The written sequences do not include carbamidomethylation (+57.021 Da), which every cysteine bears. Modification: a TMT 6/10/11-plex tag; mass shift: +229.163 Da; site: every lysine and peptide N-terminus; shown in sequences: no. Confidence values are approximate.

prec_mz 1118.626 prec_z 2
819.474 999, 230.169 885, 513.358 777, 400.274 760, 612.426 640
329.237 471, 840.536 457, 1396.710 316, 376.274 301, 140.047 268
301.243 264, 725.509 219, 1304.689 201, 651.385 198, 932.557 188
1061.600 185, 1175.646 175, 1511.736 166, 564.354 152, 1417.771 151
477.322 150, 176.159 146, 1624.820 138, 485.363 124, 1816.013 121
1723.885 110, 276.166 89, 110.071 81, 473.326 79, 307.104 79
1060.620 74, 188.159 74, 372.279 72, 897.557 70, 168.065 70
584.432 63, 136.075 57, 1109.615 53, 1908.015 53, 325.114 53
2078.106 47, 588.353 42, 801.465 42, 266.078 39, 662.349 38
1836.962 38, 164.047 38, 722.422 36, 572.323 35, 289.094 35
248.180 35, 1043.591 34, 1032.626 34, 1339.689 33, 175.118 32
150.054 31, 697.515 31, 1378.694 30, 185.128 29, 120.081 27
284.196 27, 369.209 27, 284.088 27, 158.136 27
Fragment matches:
376.274 → y1 +K
477.322 → y2 +T
564.354 → y3 +S
651.385 → y4 +S
722.422 → y5 +A
819.474 → y6 +P
932.557 → y7 +L
1061.600 → y8 +E
1339.689 → y10 +YD
1396.710 → y11 +G
1511.736 → y12 +D
1624.820 → y13 +I
1723.885 → y14 +V
1836.962 → y15 +I
1908.015 → y16 +A
329.237 → b1 +V
400.274 → b2 +A
513.358 → b3 +I
612.426 → b4 +V
725.509 → b5 +I
840.536 → b6 +D
897.557 → b7 +G
1060.620 → b8 +Y
1175.646 → b9 +D
1304.689 → b10 +E
1417.771 → b11 +L
801.465 → y6-H2O
1043.591 → y8-H2O
1378.694 → y11-H2O
301.243 → a1
372.279 → a2
485.363 → a3
584.432 → a4
697.515 → a5
1032.626 → a8
1109.615 → precursor-H2O++
185.128 → int AI
284.196 → int AIV
369.209 → int LPAS
136.075 → immonium Y
230.169 → intact tag
Call: VAIVIDGYDELPASSTK
Certainty: 0.99
Modified residues: only the fixed ones
Matched intensity: 85%
Cleavages seen: 16 of 16
Source protein: NACHT domain-containing protein (NEMVEDRAFT_v1g242728, A7S460)
Location: 418-434
Organism: Nematostella vectensis
Order not fixed by the main ion series: none

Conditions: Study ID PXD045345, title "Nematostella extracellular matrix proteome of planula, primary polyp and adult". Sample organism: Nematostella vectensis. Sample details: material: decellularized mesoglea (extracellular matrix). Digestion of the proteins employed trypsin. Acquisition was done on Q Exactive.